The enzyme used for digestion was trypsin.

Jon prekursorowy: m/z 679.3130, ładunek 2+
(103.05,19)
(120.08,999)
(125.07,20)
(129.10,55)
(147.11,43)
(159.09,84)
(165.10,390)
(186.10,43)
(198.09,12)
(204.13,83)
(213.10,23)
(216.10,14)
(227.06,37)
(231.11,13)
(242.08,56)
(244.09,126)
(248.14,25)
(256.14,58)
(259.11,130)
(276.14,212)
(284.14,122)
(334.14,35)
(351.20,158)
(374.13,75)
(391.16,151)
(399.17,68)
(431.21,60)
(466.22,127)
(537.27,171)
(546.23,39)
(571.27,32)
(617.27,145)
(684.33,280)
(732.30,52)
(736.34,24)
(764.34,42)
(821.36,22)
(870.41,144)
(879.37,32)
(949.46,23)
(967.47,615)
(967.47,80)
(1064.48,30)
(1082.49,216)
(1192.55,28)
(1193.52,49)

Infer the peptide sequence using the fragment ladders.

Since the precursor at m/z 679.3130 has charge 2+, its neutral mass is 1356.611 Da.

The y series goes from the C-terminus, and its starting value is water plus a proton (19.018):
y1 147.11: +128.09 = K
y2 204.13: +57.02 = G
y3 351.20: +147.07 = F
y4 466.22: +115.02 = D
y5 537.27: +71.05 = A
y6 684.33: +147.06 = F
y7 870.41: +186.08 = W
y8 967.47: +97.06 = P
y9 1082.49: +115.02 = D
Last y ion to whole peptide (MH+): 275.13 = a gap (could be F + Q, or K + M(+15.99), in either order)

Stepping through the b ions from the N-terminus, beginning from a proton (1.007):
b2 276.14: +275.13 = a gap (could be F + Q, or K + M(+15.99), in either order)
b3 391.16: +115.02 = D
b ion 821.36: +430.20 = a stretch of undetermined residues

Combined: [275.13]DPWFADFGK. These steps give only the mass of each gap.

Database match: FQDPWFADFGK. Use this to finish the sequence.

The gap of 275.13 is FQ, calculated 275.127.
The peptide's calculated mass is 1356.614 Da.

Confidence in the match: confident
Fragment ions:
120.08 Imm-F
147.11 y1
159.09 Imm-W
204.13 y2
216.10 int(QD-CO)
244.09 int(QD)
248.14 a2
256.14 int(PW-CO)
259.11 b2-NH3
276.14 b2
284.14 int(PW)
334.14 int(FAD)
351.20 y3
374.13 b3-NH3
391.16 b3
399.17 int(DPW)
431.21 int(PWF)
466.22 y4
537.27 y5
546.23 int(DPWF)
617.27 int(PWFAD)
684.33 y6
764.34 int(PWFADF)
821.36 b6
870.41 y7
949.46 y8-H2O
967.47 y8
1064.48 y9-H2O
1082.49 y9
1192.55 y10-H2O